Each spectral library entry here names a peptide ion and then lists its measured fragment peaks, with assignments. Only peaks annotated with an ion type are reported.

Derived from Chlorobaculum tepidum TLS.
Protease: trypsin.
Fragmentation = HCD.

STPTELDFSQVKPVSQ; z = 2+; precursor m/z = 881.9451
181.0968 47 int TP-H2O
189.0867 11 b2
197.1278 21 int PV
199.1074 64 int TP
216.0978 41 y2-H2O
217.0818 17 y2-NH3
228.1708 18 int VK
231.0972 16 int TE
234.1082 88 y2
263.1025 10 int DF
268.1287 12 b3-H2O
284.1606 20 int PVS
310.1397 63 int PTE-H2O
315.1657 22 y3-H2O
325.2230 26 int VKP
328.1505 54 int PTE
358.1604 12 int ELD
363.1665 13 int FSQ
412.2173 9 y4-H2O
412.2527 15 int KPVS
430.2296 100 y4
441.2346 27 int PTEL
462.2340 20 int FSQV
478.1945 14 int DFSQ
540.3121 17 y5-H2O
556.2604 63 int PTELD
558.3247 78 y5
639.3829 19 y6-H2O
657.3931 20 y6
703.3265 15 int PTELDF
872.4814 32 y8
1019.5477 14 y9
1134.5837 22 y10
1247.6609 20 y11
Posterior probability: 99%

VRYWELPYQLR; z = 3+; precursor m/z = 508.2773
239.1499 5 b2-NH3
256.1765 4 b2
288.2029 4 y2
303.1642 2 b4++
338.6925 24 y5++
367.6854 2 b5++
389.1831 7 int PYQ
395.2313 2 y6++
399.2345 3 y3-NH3
416.2617 15 y3
419.2390 3 b3
423.2239 3 y9+++
562.2985 2 y4-NH3
577.3238 7 a4
579.3252 36 y4
605.3162 18 b4
659.3510 5 y5-NH3
676.3779 100 y5
706.3671 23 a5
734.3621 79 b5
789.4625 5 y6
819.4510 11 a6
847.4459 16 b6
Posterior probability: 99%

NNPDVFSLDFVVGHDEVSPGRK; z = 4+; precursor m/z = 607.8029
185.0915 23 int SP
187.1074 8 int VS
195.0872 13 int GH
201.0981 14 a2
201.1233 12 int SL
212.0664 41 b2-NH3
213.0867 100 int PD
219.1488 20 int VF-CO
229.0928 46 b2
235.1071 24 int FS
247.1436 16 int VF
263.1024 23 int DF
284.1599 11 int VSP
309.1191 10 b3-NH3
310.1144 8 int GHD
312.1553 46 int PDV
316.1502 19 int SLD
362.1711 15 int DVF
376.1856 8 int LDF
424.1457 12 b4-NH3
441.1739 8 b4
457.2879 40 y4
459.2229 15 int PDVF
463.2189 8 int FSLD
512.7617 27 y9++
523.2154 10 b5-NH3
540.2407 19 b5
541.2734 38 y10++
544.3204 48 y5
546.2549 11 int PDVFS
590.8072 57 y11++
640.3412 42 y12++
643.3889 24 y6
687.3096 9 b6
713.8745 47 y13++
757.3165 9 b7-NH3
762.3865 8 y14-H2O++
762.8834 9 y14-H2O++ M+1
771.3889 53 y14++
772.4327 17 y7
827.9294 21 y15++
828.4333 24 y15++ M+1
871.4454 47 y16++
887.4563 56 y8
944.9820 23 y17++
945.4815 36 y17++ M+1
1024.5162 24 y9
1052.0305 10 y19++
1081.5378 58 y10
1180.6049 42 y11
1279.6741 9 y12
1280.6840 9 y12 M+1
Posterior probability: 99%